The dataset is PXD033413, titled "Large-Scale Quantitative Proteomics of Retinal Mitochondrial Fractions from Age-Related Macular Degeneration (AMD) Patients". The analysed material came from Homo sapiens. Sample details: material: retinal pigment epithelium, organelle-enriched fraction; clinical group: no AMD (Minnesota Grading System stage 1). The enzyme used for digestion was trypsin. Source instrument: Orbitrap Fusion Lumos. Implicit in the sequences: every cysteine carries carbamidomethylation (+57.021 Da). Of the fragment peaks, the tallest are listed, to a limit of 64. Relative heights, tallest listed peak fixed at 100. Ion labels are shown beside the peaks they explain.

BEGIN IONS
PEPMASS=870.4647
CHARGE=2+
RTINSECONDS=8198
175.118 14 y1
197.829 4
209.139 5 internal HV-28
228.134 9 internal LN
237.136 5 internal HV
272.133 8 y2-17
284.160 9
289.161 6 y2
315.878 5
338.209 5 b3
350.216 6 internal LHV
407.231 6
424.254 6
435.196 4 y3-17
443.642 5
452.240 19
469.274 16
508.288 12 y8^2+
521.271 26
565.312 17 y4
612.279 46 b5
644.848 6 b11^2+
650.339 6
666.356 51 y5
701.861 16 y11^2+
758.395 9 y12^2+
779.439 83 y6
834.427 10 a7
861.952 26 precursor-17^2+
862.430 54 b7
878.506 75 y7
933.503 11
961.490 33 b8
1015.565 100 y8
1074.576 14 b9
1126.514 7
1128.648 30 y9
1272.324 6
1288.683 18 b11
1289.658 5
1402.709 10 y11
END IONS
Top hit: [Gln->pyro-Glu]-QLLNCLHVITLYNR
How sure: almost certain, 99%
Backbone bonds with an ion: 11 of 13